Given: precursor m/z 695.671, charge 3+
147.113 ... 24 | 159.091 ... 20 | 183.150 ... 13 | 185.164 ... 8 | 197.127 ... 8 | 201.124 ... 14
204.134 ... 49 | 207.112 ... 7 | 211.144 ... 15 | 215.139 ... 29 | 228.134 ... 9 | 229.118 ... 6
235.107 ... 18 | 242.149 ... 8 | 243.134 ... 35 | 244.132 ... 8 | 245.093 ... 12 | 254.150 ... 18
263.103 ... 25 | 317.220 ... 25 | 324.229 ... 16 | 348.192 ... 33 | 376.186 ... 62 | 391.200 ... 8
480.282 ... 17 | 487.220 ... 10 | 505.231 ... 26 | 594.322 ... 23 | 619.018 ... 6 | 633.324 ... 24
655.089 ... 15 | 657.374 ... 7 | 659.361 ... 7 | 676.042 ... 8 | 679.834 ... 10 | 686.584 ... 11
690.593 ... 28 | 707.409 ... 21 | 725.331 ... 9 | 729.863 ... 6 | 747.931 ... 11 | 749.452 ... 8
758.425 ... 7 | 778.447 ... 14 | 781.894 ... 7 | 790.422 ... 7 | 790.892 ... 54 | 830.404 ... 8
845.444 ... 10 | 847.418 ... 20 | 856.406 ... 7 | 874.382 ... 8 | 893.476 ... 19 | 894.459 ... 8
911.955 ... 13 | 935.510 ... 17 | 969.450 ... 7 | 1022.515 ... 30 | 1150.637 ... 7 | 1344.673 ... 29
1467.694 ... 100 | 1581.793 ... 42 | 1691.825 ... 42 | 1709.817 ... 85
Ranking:
1. (fo)-SFIEISDDKEDAINYLGK (prob. 0.75)
2. S(fo)FIEISDDKEDAINYLGK (prob. 0.15)
Localization is not certain.
Measured neutral mass: 2083.991 Da
Peak assignments for the leading candidate:
y1 147.113
y2 204.134
y3 317.220
y4 480.282
y5 594.322
y6 707.409
y7 778.447
y8 893.476
y9 1022.515
y11(2+) 633.324
y13 1467.694
y14(2+) 790.892
y15 1709.817
y16(2+) 911.955
b2 263.103
b3 376.186
b4 505.231
y14-18(2+) 781.894
y15-18 1691.825
b2-18 245.093
b4-18 487.220
a2 235.107
a3 348.192
internal IS 201.124
internal IE-28 215.139
internal IN 228.134
internal IE 243.134
internal INY 391.200

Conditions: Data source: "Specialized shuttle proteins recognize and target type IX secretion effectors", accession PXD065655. Species sampled: Flavobacterium johnsoniae. Recorded for this sample: strain: CJ1827 (streptomycin-resistant derivative of ATCC 17061); material: cell lysate; medium: Casitone Yeast Extract (CYE); extract: anti-GFP co-immunoprecipitation after DSSO cross-linking. Protease used: trypsin. For these measurements the instrument was Q Exactive Plus. Where isotope peaks gave a fragment's charge, it was converted to its singly charged m/z.